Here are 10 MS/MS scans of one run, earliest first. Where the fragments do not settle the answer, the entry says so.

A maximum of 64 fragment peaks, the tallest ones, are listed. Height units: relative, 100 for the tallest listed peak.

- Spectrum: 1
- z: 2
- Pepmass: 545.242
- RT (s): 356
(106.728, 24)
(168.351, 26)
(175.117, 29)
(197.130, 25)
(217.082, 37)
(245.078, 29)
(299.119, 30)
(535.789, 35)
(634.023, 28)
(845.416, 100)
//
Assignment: DEGENQEIR, tentative
Marked peaks:
y7 845.42
a2 217.08
y1 175.12
b2 245.08

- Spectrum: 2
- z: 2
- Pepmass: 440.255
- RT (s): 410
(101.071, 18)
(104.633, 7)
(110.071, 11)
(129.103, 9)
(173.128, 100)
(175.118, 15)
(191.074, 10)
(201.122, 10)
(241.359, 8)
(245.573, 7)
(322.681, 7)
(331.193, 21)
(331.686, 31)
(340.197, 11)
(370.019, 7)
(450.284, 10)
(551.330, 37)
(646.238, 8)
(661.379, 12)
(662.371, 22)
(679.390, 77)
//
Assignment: SIQTFKR, good
Molecular formula: C39H66N12O11
Order not fixed by the main ion series: S1-I2, F5-K6
Marked peaks:
a2 173.13
y5 679.39
y4 551.33
y5-NH3²⁺ 331.69
y5-NH3 662.37
y5-H2O²⁺ 331.19
imm Q 101.07
y1 175.12
y5-H2O 661.38
y5²⁺ 340.20
y3 450.28
b2 201.12

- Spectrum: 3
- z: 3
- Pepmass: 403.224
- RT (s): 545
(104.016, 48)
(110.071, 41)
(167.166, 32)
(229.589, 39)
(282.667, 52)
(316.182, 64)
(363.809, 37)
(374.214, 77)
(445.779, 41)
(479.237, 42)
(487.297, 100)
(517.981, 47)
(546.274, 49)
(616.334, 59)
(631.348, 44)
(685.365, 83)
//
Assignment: VNHQIELAQR, good
Molecular formula: C51H86N18O16
Order not fixed by the main ion series: V1-Q4, A8-R10
Marked peaks:
y4 487.30
y3 374.21
y5 616.33
y9-NH3²⁺ 546.27
b4 479.24
imm H 110.07

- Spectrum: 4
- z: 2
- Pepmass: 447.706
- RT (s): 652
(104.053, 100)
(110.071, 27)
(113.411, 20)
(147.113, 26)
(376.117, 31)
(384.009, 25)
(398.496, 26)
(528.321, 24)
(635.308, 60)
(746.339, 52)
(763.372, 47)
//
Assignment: MQDEMLK, fair
Marked peaks:
imm M 104.05
y5 635.31
y6-NH3 746.34
y6 763.37
int. DEM 376.12
y1 147.11

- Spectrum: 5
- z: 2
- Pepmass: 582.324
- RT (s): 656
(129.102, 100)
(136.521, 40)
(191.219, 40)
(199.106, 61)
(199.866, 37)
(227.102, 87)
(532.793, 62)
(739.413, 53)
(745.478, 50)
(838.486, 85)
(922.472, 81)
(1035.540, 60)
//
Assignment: KLFGENVQTK, tentative
Marked peaks:
y1-H2O 129.10
y8 922.47
y9 1035.54

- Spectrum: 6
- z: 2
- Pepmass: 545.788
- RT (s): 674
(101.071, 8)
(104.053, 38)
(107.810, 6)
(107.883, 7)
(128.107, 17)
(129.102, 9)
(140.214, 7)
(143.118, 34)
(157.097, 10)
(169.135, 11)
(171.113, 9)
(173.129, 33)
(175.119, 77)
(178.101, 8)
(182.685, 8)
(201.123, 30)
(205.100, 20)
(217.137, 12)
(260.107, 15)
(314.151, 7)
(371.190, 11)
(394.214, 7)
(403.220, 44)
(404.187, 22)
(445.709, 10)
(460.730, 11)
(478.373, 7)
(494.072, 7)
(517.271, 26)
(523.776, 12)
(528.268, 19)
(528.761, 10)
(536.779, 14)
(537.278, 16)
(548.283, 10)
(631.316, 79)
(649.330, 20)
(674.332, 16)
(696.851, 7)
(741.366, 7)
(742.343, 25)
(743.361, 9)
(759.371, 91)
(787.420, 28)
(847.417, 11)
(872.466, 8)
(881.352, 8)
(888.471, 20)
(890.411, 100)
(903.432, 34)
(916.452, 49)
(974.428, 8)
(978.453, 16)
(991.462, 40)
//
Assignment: GIDRTMIER, firm
Molecular formula: C44H79N15O15S
Order not fixed by the main ion series: none
Marked peaks:
y5-H2O 631.32
y1 175.12
b8 916.45
y6²⁺ 403.22
imm M 104.05
a2 143.12
y7-NH3 903.43
b7 787.42
y8²⁺ 517.27
y5 649.33
parent-NH3²⁺ 537.28
b6 674.33
parent-H2O²⁺ 536.78
y7²⁺ 460.73
y4 548.28
b2 171.11
b7²⁺ 394.21
Probable co-eluting peptide: VTMQNLNDR (2+, m/z 545.77): b2 201.12, y3 404.19, y6 759.37, y7 890.41, y8 991.46

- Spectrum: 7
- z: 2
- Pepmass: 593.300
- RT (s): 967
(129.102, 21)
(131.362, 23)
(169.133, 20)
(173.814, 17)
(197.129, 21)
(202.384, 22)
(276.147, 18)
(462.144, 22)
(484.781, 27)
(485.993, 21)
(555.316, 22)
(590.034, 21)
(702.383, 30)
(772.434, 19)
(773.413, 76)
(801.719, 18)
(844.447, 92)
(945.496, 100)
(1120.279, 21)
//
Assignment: none found

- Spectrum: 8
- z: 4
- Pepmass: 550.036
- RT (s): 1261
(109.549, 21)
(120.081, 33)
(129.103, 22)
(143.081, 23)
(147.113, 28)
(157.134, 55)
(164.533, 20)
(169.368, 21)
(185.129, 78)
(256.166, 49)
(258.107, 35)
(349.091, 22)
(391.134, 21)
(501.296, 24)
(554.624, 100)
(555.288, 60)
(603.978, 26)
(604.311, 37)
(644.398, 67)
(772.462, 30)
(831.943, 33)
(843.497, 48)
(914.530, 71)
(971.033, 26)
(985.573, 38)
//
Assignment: no confident match
Seems to contain ions of: LAAAQAALEIK (2+, m/z 549.83): y1 147.11, b2 185.13, b3 256.17, y6 644.40, y7 772.46, y8 843.50, y9 914.53, y10 985.57

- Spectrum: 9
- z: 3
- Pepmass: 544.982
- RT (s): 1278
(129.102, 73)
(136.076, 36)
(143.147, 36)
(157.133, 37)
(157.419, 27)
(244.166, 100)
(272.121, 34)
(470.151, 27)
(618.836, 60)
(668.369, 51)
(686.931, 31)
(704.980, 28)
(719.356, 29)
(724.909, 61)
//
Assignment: AILVGDADKIKQYAK, tentative
Marked peaks:
y1-H2O 129.10
y13²⁺ 724.91
y11²⁺ 618.84
y12²⁺ 668.37
a2 157.13
imm Y 136.08

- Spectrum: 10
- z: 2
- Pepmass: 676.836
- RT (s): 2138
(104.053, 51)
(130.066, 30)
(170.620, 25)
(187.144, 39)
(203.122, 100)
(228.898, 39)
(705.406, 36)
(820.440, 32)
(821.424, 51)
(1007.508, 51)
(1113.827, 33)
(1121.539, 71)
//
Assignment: TLMWNLGNFEK, tentative
Marked peaks:
imm M 104.05
y7 821.42
y8 1007.51
a2 187.14

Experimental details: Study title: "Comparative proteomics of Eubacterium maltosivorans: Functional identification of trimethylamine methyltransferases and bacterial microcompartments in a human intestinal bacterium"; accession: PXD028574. Sample origin: Eubacterium maltosivorans. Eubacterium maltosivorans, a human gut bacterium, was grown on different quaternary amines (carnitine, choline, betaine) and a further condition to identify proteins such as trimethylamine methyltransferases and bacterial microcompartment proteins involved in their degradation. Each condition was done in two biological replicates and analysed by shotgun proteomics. Experimental condition: material: cells; medium: basal medium with 2.5 g/L peptone and 2.5 g/L yeast extract; treatment: carnitine; dose: 20 mM; time: late exponential phase. Digestion of the proteins employed trypsin. Data were collected with HCD fragmentation on Orbitrap Exploris 480.